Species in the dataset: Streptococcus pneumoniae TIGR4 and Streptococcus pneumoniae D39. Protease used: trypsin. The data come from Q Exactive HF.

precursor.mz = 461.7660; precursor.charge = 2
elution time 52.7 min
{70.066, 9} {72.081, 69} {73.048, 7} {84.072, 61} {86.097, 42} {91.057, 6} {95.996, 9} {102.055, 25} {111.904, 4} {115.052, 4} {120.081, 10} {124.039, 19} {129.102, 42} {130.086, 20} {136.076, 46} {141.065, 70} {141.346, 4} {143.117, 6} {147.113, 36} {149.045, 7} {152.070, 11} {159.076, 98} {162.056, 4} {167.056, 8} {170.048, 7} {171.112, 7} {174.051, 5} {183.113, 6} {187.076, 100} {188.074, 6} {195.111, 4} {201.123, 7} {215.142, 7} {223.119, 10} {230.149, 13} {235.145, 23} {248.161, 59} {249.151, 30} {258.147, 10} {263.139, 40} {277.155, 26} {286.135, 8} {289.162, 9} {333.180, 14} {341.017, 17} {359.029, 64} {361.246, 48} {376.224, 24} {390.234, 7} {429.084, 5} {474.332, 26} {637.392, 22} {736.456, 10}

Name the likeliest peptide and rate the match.
- GEVYILTK (0.99)

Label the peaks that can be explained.
m/z 72.081: imm. V
m/z 86.097: imm. L/I
m/z 102.055: imm. E
m/z 129.102: y1-H2O
m/z 130.086: y1-NH3
m/z 136.076: imm. Y
m/z 147.113: y1
m/z 159.076: a2
m/z 230.149: y2-H2O
m/z 235.145: int. VY-CO
m/z 248.161: y2
m/z 258.147: a3
m/z 263.139: int. VY
m/z 277.155: int. YI
m/z 286.135: b3
m/z 361.246: y3
m/z 376.224: int. VYI
m/z 474.332: y4
m/z 637.392: y5
m/z 736.456: y6

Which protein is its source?
Elongation factor Tu (tuf, Q04N79, Streptococcus pneumoniae), residues 311 to 318.